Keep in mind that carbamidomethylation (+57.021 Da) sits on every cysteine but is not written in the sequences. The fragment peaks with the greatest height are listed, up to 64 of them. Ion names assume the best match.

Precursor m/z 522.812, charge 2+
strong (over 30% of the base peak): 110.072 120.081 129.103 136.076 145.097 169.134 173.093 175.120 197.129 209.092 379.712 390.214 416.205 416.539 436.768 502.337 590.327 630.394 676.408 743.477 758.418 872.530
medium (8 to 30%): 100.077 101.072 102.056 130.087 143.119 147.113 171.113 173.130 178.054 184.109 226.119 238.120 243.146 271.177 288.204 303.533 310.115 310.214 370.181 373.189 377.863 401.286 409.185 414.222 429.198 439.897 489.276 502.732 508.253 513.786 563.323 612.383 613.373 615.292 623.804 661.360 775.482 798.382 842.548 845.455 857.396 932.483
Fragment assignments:
y1-H2O	129.10
y8 2+	436.77
y6	676.41
y8	872.53
a2	145.10
b2	173.09
y7	775.48
y5	563.32
y1	147.11
y1-NH3	130.09
internal-PVI	310.21
Peptide: ATPVIMLTAK
Match confidence: fair, 70%
Close rivals: ATPVLMLTAK [speculative, 25%]
These differ only by I and L, which have the same mass.

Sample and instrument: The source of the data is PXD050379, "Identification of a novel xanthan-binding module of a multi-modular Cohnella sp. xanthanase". Organism of origin: Cohnella sp. Digestion: trypsin. Peptides were fragmented with HCD and the spectra were recorded on Q Exactive HF.